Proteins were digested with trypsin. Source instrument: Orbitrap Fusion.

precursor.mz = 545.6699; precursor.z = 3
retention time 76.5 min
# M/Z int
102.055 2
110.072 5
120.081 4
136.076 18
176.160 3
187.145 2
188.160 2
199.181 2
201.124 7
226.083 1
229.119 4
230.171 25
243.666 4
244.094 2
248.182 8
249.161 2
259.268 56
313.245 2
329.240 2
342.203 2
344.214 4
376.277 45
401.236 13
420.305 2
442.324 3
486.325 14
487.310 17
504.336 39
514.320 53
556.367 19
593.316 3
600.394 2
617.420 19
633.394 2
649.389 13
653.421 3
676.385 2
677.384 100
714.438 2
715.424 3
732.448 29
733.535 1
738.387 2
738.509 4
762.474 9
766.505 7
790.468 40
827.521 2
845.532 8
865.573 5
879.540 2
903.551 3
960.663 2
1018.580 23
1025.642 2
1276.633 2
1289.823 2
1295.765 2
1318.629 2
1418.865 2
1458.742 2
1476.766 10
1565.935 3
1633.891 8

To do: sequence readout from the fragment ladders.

With m/z 545.6699 and charge 3+, the precursor has a neutral mass of 1633.988 Da.

Here is the y series, read from the C-terminus and starting from water plus a proton (19.018):
y1 376.277: +357.259 = K(+229.16)
y2 504.336: +128.059 = Q
y3 617.420: +113.084 = L/I
y4 732.448: +115.028 = D
y5 845.532: +113.084 = L/I
Interval from the last y ion to the full peptide (MH+): 789.46 = an unassigned stretch

b ions read from the N-terminal end; the starting point is a proton (1.007):
b1 344.214: +343.207 = N with the terminal +229.16
b2 401.236: +57.022 = G
b3 514.320: +113.084 = L/I
b4 677.384: +163.064 = Y
b5 790.468: +113.084 = L/I
b6 903.551: +113.083 = L/I
b7 1018.580: +115.029 = D
From the end of the b ladder to the whole peptide (MH+, less water): 598.40 = an unassigned stretch

Matched peptide: (tmt)-NGIYIIDLQK(tmt). Calculated mass: 1633.981 Da. These steps cannot tell L from I.

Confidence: 0.99
Matched peaks:
mz,ion
677.38,b4
514.32,b3
376.28,y1
790.47,b5
504.34,y2
732.45,y4
230.17,cleaved tag
1018.58,b7
617.42,y3
136.08,immonium Y
487.31,y2-NH3
486.33,a3
401.24,b2
649.39,a4
762.47,a5
845.53,y5
201.12,internal ID-CO
344.21,b1
229.12,internal ID
903.55,b6
715.42,y4-NH3
342.20,internal IID
714.44,y4-H2O
600.39,y3-NH3
827.52,y5-H2O